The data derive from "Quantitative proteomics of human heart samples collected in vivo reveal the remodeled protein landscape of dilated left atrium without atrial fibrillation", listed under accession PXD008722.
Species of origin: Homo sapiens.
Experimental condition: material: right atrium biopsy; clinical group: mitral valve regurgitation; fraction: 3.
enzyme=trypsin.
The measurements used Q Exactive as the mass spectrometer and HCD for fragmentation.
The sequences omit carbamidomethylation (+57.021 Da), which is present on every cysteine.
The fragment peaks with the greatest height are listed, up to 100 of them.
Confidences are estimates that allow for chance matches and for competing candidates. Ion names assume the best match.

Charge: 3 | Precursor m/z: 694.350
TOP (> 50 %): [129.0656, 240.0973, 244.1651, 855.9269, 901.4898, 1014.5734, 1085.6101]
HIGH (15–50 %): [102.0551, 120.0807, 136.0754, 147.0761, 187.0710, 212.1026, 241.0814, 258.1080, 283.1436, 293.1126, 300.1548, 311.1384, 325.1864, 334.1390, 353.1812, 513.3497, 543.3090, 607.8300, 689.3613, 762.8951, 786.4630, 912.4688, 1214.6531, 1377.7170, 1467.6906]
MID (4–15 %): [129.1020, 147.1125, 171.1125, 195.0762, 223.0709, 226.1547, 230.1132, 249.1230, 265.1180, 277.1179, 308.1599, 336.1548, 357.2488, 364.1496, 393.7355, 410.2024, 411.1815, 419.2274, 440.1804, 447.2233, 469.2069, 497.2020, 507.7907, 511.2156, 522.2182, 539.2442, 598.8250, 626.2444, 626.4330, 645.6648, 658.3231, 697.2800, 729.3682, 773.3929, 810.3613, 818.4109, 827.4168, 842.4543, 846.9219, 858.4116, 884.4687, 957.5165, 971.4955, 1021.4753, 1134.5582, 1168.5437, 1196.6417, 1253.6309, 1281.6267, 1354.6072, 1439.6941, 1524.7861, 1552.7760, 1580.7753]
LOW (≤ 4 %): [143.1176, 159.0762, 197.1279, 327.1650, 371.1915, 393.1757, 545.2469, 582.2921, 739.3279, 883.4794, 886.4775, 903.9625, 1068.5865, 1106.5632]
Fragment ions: 147.1125 y1 +K; 244.1651 y2 +P; 357.2488 y3 +I; 513.3497 y4 +R; 626.4330 y5 +L; 786.4630 y6 +C; 393.7355 y6++; 901.4898 y7 +D; 1014.5734 y8 +L; 507.7907 y8++; 1085.6101 y9 +A; 543.3090 y9++; 1214.6531 y10 +E; 607.8300 y10++; 1377.7170 y11 +Y; 689.3613 y11++; 1524.7861 y12 +F; 762.8951 y12++; 827.4168 y13++ +E; 855.9269 y14++ +G; 912.4688 y15++ +L; 258.1080 b2 +EQ; 371.1915 b3 +L; 129.1020 y1-H2O; 226.1547 y2-H2O; 883.4794 y7-H2O; 884.4687 y7-NH3; 1068.5865 y9-NH3; 1196.6417 y10-H2O; 598.8250 y10-H2O++; 818.4109 y13-H2O++; 846.9219 y14-H2O++; 903.9625 y15-NH3++; 240.0973 b2-H2O; 241.0814 b2-NH3; 353.1812 b3-H2O; 410.2024 b4-H2O; 539.2442 b5-H2O; 102.0551 a1; 230.1132 a2; 143.1176 int. LG-CO; 159.0762 int. GE-CO; 171.1125 int. LG; 187.0710 int. GE; 249.1230 int. EF-CO; 265.1180 int. YE-CO; 277.1179 int. EF; 283.1436 int. FY-CO; 293.1126 int. YE; 300.1548 int. LGE; 311.1384 int. FY; 334.1390 int. GEF; 364.1496 int. YEA; 440.1804 int. EFY; 447.2233 int. LGEF; 497.2020 int. GEFY; 511.2156 int. FYEA; 545.2469 int. DCLR; 120.0807 imm F; 136.0754 imm Y
Putative peptide: EQLGEFYEALDCLRIPK
Confidence: 99%
Mods: only the fixed ones
Matched intensity: 78%
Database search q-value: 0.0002
Source protein: Alpha-1-acid glycoprotein 1 (ORM1, P02763)
Location: 154-170